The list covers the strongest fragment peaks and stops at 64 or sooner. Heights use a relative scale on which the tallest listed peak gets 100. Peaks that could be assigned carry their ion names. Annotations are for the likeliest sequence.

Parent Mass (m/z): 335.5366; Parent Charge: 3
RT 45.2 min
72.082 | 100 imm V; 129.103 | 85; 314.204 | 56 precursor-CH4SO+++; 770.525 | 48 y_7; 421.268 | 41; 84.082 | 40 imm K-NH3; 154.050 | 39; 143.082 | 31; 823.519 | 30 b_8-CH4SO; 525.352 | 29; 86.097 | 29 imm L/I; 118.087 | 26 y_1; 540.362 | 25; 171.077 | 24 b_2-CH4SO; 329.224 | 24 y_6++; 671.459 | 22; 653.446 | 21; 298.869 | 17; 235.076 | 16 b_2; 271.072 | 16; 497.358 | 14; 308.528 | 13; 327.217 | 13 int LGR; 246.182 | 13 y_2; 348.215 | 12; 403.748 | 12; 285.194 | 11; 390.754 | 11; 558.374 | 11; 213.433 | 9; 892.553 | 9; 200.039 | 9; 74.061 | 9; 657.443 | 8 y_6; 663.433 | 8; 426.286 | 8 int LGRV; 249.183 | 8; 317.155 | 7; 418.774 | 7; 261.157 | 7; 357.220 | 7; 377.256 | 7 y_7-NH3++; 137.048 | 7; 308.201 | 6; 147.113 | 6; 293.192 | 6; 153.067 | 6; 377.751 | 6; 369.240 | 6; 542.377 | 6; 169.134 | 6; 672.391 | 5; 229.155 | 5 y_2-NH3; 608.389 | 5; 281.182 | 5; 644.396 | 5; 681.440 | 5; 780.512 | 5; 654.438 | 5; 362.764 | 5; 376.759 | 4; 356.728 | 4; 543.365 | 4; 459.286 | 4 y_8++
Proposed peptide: SM(ox)LGRVVKV (confidence 0.99)
Precursor mass error: +3.1 ppm; Share of listed intensity explained: 43%; Backbone bonds with an ion: 5 of 8; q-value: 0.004; Source protein: Potassium voltage-gated channel subfamily KQT member 5 (KCNQ5, Q9NR82); Location: 601-609; Organism: Homo sapiens; Observed mass: 1003.588 Da; Stretches of unproven order: G4-V7

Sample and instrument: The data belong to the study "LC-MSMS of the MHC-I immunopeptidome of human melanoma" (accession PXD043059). Sample from Homo sapiens. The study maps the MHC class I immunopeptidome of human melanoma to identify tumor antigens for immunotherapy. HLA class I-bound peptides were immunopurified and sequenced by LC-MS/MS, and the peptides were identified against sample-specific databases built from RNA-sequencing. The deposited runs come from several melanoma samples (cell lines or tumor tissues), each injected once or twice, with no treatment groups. Sample conditions: extract: MHC class I immunoprecipitated peptides. Note that the peptides were measured with no protease digestion. Instrument of acquisition: orbitrap.